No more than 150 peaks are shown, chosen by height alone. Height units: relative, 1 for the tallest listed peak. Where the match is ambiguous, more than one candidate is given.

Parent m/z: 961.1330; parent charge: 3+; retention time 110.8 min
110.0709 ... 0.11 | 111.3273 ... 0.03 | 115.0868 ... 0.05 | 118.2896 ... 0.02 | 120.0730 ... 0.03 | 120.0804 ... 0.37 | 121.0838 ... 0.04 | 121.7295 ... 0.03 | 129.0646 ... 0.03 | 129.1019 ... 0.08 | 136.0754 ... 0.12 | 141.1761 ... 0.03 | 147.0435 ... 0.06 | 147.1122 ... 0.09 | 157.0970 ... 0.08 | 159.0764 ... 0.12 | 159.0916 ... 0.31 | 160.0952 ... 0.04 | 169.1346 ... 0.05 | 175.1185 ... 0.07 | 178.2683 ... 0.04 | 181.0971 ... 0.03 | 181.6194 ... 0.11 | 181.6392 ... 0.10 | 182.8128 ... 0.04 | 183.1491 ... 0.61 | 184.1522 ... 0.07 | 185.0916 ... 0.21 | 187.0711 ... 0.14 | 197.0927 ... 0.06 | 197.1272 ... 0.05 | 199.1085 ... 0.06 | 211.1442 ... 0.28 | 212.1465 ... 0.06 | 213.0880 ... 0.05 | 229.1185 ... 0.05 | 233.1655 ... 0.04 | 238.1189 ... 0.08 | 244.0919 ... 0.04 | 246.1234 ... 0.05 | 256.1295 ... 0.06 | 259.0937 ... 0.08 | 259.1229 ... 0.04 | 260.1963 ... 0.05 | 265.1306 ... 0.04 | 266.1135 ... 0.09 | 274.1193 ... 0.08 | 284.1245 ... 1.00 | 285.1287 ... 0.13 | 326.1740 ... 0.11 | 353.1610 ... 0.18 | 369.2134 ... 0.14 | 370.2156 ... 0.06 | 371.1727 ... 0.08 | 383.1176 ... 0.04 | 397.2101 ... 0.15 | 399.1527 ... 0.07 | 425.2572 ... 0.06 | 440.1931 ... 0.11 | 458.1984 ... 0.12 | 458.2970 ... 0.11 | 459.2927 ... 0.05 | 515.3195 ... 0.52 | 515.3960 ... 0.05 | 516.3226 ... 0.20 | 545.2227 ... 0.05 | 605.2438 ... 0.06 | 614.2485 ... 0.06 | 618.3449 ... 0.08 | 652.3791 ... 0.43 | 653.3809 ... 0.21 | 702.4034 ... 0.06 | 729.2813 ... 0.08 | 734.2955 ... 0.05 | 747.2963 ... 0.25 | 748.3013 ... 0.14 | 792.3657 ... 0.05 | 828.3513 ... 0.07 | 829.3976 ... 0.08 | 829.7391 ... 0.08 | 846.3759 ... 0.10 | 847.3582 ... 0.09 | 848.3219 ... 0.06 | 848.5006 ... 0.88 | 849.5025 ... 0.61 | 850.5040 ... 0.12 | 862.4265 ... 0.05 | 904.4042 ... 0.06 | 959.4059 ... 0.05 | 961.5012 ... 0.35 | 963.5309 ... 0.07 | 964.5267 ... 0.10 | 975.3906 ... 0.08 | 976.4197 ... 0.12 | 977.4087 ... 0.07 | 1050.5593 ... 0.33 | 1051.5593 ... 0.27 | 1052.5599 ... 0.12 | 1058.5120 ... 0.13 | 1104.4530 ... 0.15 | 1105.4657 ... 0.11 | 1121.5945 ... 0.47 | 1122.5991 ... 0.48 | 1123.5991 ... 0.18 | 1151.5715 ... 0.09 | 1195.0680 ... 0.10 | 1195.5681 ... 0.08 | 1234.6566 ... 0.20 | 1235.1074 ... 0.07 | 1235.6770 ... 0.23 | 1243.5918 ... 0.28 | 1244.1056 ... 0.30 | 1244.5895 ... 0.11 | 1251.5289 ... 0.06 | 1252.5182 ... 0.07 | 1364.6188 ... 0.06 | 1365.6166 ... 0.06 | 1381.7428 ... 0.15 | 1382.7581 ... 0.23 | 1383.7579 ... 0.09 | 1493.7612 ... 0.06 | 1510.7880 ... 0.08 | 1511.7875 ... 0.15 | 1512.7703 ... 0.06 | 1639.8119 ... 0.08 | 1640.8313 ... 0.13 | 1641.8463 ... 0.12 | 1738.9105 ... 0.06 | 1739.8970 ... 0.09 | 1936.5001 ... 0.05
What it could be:
1) DAPLPSWSSSDVEEFIASDPVHGPTLK - very high, 99%
Molecular formula: C129H193N31O44
Calculated monoisotopic mass: 2880.3818 Da
Precursor error: -1.6 ppm
Share of listed intensity explained: 63%
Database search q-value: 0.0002
Precursor neutral mass: 2880.377 Da
Order not fixed by the main ion series: D1-A2, P5-D11, F15-I16, P20-V21, P24-T25
Peak identities: y1 147.1122 | y2 260.1963 | y4 458.2970 | y5 515.3195 | y6 652.3791 | y8 848.5006 | y9 963.5309 | y10 1050.5593 | y11 1121.5945 | y13 1381.7428 | y14 1510.7880 | y15 1639.8119 | y16 1738.9105 | b2 187.0711 | b3 284.1245 | b4 397.2101 | y1-18 129.1019 | y14-17 1493.7612 | b3-18 266.1135 | a2 159.0764 | a3 256.1295 | a4 369.2134 | internal PS-28 157.0970 | internal PV-28 169.1346 | internal PT-18 181.0971 | internal PL-28 183.1491 | internal PS 185.0916 | internal PV 197.1272 | internal PT 199.1085 | internal PL 211.1442 | internal DP 213.0880 | internal VE 229.1185 | internal SW-28 246.1234 | internal EE 259.0937 | internal SW 274.1193 | internal PSW-18 353.1610 | internal PSW 371.1727 | imm(H) 110.0709 | imm(F) 120.0804 | imm(W) 159.0916 | imm(F) isotope 121.0838 | imm(W) isotope 160.0952 | internal PL-28 isotope 184.1522 | internal PL isotope 212.1465 | b3 isotope 285.1287 | a4 isotope 370.2156 | y5 isotope 516.3226 | y6 isotope 653.3809 | y8 isotope 849.5025 | y8 2nd isotope 850.5040 | y10 isotope 1051.5593 | y10 2nd isotope 1052.5599 | y11 isotope 1122.5991 | y11 2nd isotope 1123.5991 | y13 isotope 1382.7581 | y13 2nd isotope 1383.7579 | y14 isotope 1511.7875

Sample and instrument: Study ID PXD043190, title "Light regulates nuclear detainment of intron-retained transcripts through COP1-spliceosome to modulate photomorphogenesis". Source species: Arabidopsis thaliana. Digested with trypsin. How were the spectra acquired? On Orbitrap Fusion, using HCD.